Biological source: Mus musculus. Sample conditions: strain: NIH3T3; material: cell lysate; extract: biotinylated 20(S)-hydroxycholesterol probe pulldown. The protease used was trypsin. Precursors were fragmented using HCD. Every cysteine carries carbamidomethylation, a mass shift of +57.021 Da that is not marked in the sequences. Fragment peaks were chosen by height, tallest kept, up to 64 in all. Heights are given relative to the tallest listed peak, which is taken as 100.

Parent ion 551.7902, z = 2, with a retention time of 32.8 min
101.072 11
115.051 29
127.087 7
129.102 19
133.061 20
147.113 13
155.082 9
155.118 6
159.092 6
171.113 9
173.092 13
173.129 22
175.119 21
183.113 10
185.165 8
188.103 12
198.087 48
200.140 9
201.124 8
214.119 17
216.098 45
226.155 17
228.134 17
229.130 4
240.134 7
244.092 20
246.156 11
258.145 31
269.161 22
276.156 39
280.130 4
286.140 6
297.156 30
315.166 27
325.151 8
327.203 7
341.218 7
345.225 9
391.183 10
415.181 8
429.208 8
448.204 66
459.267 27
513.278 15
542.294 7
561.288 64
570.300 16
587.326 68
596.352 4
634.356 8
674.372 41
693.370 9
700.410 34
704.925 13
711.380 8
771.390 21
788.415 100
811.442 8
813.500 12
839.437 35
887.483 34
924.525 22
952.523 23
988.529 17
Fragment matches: 788.415: y7+, 448.204: y4+, 561.288: y5+, 198.087: b2-H2O+, 216.098: b2+, 674.372: y6+, 276.156: y2+, 887.483: y8+, 258.145: y2-H2O+, 297.156: b3-H2O+, 115.051: b1+, 315.166: b3+, 173.129: TV-CO internal, 771.390: y7-NH3+, 129.102: y1-H2O+, 228.134: NL internal, 214.119: VN internal, 988.529: y9+, 147.113: y1+, 188.103: a2+, 183.113: TV-H2O internal, 391.183: y3+, 200.140: NL-CO internal, 171.113: LG internal, 429.208: b4+, 415.181: LGDE internal, 201.124: TV internal, 327.203: VNL internal, 542.294: b5+, 341.218: NLL internal, 286.140: LGD internal
Candidate: [+43.0058]-ATVNLLGDEK - 0.90
Theoretical neutral mass: 1101.5666 Da; Matched intensity: 61%; Bond coverage: 9 of 9; From protein: Receptor expression-enhancing protein (Reep5, G3X8R0); Protein positions: 177-186; Protein's organism: Mus musculus; Neutral mass: 1101.566 Da